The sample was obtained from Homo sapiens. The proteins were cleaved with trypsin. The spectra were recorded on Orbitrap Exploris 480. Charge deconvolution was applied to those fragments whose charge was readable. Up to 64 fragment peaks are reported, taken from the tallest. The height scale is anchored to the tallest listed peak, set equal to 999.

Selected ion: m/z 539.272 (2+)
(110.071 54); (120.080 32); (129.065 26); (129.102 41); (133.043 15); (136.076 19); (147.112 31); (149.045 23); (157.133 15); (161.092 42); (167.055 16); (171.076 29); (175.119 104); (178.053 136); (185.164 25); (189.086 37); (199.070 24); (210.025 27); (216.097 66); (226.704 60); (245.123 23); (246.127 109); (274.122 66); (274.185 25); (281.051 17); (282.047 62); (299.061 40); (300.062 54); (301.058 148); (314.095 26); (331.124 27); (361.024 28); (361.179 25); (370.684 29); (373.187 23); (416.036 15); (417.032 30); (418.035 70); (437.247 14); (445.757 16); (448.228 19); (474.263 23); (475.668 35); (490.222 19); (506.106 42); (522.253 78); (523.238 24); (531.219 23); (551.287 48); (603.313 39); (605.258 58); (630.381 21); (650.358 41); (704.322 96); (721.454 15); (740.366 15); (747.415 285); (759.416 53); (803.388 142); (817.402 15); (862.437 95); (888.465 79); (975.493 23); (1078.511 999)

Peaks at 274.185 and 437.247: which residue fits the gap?
The separation is 163.062, consistent with tyrosine (Y) at residue mass 163.063.

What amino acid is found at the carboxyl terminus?
R (arginine).

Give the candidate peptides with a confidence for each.
TNDPVNYVR [confident]

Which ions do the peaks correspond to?
747.42 y6; 175.12 y1; 862.44 y7; 216.10 b2; 551.29 y4; 650.36 y5; 331.12 b3; 314.10 b3-17; 274.19 y2; 199.07 b2-17; 136.08 Imm-Y; 437.25 y3

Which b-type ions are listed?
b2 and b3.

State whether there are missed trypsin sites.
None present.

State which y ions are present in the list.
y1, y2, y3, y4, y5, y6 and y7.